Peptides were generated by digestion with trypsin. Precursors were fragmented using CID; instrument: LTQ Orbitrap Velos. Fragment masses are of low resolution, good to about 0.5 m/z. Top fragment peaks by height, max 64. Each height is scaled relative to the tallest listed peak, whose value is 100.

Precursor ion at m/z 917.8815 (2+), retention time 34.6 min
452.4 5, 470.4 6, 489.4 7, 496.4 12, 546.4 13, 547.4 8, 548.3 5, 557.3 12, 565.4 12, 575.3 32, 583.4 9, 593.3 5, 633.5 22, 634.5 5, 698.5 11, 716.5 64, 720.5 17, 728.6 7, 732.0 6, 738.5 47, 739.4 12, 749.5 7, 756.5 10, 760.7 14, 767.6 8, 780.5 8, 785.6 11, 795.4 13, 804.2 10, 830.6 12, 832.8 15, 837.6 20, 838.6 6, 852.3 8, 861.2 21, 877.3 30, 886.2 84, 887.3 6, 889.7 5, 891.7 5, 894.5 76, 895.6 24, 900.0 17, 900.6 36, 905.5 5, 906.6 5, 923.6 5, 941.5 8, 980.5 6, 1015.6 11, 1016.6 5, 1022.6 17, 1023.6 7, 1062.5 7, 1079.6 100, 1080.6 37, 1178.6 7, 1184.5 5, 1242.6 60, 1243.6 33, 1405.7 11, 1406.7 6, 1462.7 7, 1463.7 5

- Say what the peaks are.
  * 489.4 = y4
* 546.4 = y5 +G
* 633.5 = y6 +S
* 780.5 = y7 +M(ox)
* 837.6 = y8 +G
* 894.5 = y9 +G
* 1022.6 = y10 +Q
* 1079.6 = y11 +G
* 1242.6 = y12 +Y
* 1405.7 = y13 +Y
* 1462.7 = y14 +G
* 732.0 = y14++
* 760.7 = y15++ +G
* 804.2 = y16++ +S
* 832.8 = y17++ +G
* 861.2 = y18++ +G
* 889.7 = y19++ +G
* 593.3 = b8
* 756.5 = b9 +Y
* 941.5 = b11 +GQ
* 1062.5 = y11-NH3
* 575.3 = b8-H2O
* 738.5 = b9-H2O
* 795.4 = b10-H2O
* 923.6 = b11-H2O
* 980.5 = b12-H2O
* 1184.5 = b14-H2O
* 728.6 = a9
* 634.5 = y6 isotope
* 739.4 = b9-H2O isotope
* 838.6 = y8 isotope
* 895.6 = y9 isotope
* 1023.6 = y10 isotope
* 1080.6 = y11 isotope
* 1243.6 = y12 isotope
* 1406.7 = y13 isotope
* 1463.7 = y14 isotope

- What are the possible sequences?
  GGGGSGGYYGQGGM(ox)SGGGWR(me) [secure]

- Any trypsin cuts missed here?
  There are none.